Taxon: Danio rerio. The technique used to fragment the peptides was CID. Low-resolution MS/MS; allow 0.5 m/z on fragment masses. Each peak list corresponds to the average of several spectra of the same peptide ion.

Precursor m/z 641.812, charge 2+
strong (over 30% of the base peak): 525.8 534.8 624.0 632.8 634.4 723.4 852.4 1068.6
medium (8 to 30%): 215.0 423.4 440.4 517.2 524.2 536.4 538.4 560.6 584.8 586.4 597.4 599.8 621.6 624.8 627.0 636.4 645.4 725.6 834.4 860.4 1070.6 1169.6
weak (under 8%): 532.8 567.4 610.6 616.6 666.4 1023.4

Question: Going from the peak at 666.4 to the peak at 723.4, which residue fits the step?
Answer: They sit 57.0 apart, and that matches glycine (G) (residue mass 57.0).

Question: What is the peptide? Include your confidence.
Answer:
1. ITSEEGQDYLK (0.99)

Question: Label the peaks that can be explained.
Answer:
215.0 → b2
423.4 → y3
525.8 → y9-H2O^2
534.8 → y9^2
538.4 → y4
632.8 → parent-H2O^2
666.4 → y5
723.4 → y6
834.4 → y7-H2O
852.4 → y7
860.4 → b8
1023.4 → b9
1068.6 → y9
1169.6 → y10

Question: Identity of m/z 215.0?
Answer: m/z 215.0: b2, the first 2 residues (IT), charge 1+.

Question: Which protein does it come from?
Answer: RNA-splicing ligase RtcB homolog (rtcb, Q6NZS4), residues 298 to 308.

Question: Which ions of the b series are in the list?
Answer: b2, b8 and b9.